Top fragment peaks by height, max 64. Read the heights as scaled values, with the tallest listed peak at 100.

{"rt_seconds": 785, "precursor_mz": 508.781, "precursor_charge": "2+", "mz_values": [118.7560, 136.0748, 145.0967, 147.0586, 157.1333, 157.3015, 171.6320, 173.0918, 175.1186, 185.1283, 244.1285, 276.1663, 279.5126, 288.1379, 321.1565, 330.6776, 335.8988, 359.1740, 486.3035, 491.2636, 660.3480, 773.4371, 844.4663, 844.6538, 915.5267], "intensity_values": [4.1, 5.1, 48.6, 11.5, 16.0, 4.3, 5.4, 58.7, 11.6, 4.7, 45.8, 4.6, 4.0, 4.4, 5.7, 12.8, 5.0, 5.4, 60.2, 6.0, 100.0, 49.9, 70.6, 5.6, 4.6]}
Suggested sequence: TAAIC(pam)PITR
How sure: 90%
Modifications: propionamide on C5
Share of listed intensity explained: 89%
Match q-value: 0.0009
Precursor neutral mass: 1015.547 Da
Peak assignments: y1 +R 175.1186, y2 +T 276.1663, y4 +PI 486.3035, y5 +C(pam) 660.3480, y5^2 330.6776, y6 +I 773.4371, y7 +A 844.4663, b2 +TA 173.0918, b3 +A 244.1285, a2 145.0967, int(AI-CO) 157.1333, int(AI) 185.1283, int(IC(pam)) 288.1379, int(AIC(pam)) 359.1740

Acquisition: Source organism: Eubacterium maltosivorans. The proteins had been digested by trypsin. The mass spectrometer used was Orbitrap Exploris 480, with HCD as the fragmentation method.